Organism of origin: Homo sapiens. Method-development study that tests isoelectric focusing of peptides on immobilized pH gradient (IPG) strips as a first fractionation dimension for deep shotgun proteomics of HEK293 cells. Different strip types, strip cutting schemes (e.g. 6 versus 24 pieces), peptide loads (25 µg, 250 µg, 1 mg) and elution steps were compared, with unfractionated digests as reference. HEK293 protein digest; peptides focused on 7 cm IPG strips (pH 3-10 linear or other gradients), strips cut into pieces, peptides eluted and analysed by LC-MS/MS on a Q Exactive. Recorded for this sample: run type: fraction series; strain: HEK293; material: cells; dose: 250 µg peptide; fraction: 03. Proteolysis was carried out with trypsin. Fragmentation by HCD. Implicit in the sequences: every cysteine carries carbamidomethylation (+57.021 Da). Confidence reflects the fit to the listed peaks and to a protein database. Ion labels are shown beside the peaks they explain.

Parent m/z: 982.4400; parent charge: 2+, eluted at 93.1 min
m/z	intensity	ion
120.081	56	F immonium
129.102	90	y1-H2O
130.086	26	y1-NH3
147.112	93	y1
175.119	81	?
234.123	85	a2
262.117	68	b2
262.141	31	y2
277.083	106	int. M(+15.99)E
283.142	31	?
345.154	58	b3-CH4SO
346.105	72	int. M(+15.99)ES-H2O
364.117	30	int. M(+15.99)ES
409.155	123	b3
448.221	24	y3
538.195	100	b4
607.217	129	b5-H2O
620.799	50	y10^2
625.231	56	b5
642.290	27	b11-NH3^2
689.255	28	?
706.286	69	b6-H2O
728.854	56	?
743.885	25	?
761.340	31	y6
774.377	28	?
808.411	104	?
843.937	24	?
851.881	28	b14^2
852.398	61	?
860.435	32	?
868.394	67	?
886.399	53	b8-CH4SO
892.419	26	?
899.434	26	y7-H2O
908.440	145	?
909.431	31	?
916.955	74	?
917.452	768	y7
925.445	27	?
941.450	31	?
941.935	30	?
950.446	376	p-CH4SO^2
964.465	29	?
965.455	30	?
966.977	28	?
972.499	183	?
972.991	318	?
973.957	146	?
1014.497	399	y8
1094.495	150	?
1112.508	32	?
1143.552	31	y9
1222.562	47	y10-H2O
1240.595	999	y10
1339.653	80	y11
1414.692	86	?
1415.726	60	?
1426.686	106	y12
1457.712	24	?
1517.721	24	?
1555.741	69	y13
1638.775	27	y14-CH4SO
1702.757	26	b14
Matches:
- NFM(+15.99)ESVPEPRPSEWDK - 99%
Chemical formula: C86H126N22O29S
Precursor mass error: -6.5 ppm
Share of listed intensity explained: 68%
Bonds covered: 12 of 15
Residues whose order the peaks leave open: N1-F2, P11-E13